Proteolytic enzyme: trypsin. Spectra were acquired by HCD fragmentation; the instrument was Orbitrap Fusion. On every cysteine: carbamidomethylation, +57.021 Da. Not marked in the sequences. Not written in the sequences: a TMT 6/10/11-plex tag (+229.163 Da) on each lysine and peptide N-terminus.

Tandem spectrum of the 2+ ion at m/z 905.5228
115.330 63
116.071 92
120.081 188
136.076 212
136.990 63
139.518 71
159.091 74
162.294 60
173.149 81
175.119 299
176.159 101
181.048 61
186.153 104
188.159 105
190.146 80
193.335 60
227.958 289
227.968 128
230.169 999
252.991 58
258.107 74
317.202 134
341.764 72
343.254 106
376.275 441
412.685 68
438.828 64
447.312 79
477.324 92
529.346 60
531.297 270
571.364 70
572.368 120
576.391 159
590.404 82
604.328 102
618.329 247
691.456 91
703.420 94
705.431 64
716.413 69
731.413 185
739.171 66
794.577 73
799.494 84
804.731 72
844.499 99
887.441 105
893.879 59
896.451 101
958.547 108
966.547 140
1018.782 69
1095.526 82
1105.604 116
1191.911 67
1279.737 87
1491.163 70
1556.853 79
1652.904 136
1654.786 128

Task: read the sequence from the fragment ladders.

Precursor (2+) at m/z 905.5228: neutral mass 1809.031 Da.

The y series goes from the C-terminus, and its starting value is water plus a proton (19.018):
y1 376.275: +357.257 = K(+229.16)
y3 576.391: +200.116 = possibly L/I + S, or T + V (order not shown)
y4 705.431: +129.040 = E
y6 966.547: +261.116 = possibly F + N (order not shown)
y? 1279.737: +313.190 = a gap, not read here
The whole peptide (MH+) lies 530.30 above the last y ion, matching a gap, not read here

Here is the b series, read from the N-terminus and starting from a proton (1.007):
b1 317.202: +316.195 = S with the terminal +229.16
b3 531.297: +214.095 = possibly D + V (order not shown)
b4 618.329: +87.032 = S
b5 731.413: +113.084 = L/I
b6 844.499: +113.086 = L/I
b7 958.547: +114.048 = N
b8 1105.604: +147.057 = F

What the steps support is S[gap 214.095]SLLNFE[gap 200.116]K; they leave the rest open. Any L could be I.

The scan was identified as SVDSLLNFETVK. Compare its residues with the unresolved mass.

214.095 = VD (calculated 214.095)
200.116 = TV (calculated 200.116)
Peptide mass: 1809.029 Da (calculated).

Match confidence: 0.99
Assignments: 120.08 = Imm-F | 230.17 = cleaved tag | 317.20 = b1 | 376.28 = y1 | 531.30 = b3 | 576.39 = y3 | 618.33 = b4 | 703.42 = a5 | 705.43 = y4 | 731.41 = b5 | 844.50 = b6 | 958.55 = b7 | 966.55 = y6 | 1105.60 = b8 | 1279.74 = y9